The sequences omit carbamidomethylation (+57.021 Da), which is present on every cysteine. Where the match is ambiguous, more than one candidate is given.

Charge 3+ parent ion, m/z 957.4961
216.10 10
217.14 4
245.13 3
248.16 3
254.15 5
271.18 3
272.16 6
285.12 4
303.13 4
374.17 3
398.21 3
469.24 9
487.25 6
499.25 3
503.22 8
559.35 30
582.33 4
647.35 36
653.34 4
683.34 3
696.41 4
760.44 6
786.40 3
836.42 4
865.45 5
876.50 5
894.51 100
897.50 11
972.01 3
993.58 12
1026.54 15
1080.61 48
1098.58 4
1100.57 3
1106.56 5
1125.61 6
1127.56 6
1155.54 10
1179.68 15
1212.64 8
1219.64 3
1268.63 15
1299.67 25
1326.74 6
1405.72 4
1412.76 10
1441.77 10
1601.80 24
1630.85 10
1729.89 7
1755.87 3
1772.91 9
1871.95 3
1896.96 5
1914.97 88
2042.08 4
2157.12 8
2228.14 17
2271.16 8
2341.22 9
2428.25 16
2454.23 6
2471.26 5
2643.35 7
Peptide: ALSQSLADVNVK(carb)CDFVSVPTHPTITK (0.90)
Chemical formula: C125H204N34O41S; Monoisotopic mass: 2869.4644 Da; Species: Enterobacter cloacae; Observed mass: 2869.466 Da; Order not shown by the fragments: A1-S3, V9-N10, P19-T20, P22-I24, T25-K26
Matched peaks: 248.16 y2; 559.35 y5; 696.41 y6; 894.51 y8; 993.58 y9; 1080.61 y10; 1179.68 y11; 1326.74 y12; 1441.77 y13; 1601.80 y14; 1772.91 y15; 1871.95 y16; 1100.57 y19 2+; 2271.16 y20; 2471.26 y22; 272.16 b3; 487.25 b5; 786.40 b8; 1098.58 b11; 876.50 y8-H2O; 1755.87 y15-NH3; 1127.56 y20-NH3 2+; 2454.23 y22-NH3; 254.15 b3-H2O; 469.24 b5-H2O; 582.33 b6-H2O; 216.10 int. SQ; 271.18 int. VK(carb); 285.12 int. SQS-H2O; 303.13 int. SQS; 647.35 int. PTHPTI

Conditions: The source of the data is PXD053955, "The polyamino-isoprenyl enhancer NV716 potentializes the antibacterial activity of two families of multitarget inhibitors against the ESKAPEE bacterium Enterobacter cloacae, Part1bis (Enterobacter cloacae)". Sample from Enterobacter cloacae. The proteins underwent trypsin digestion. Data were collected on Q Exactive Plus. Charge deconvolution was applied to those fragments whose charge was readable.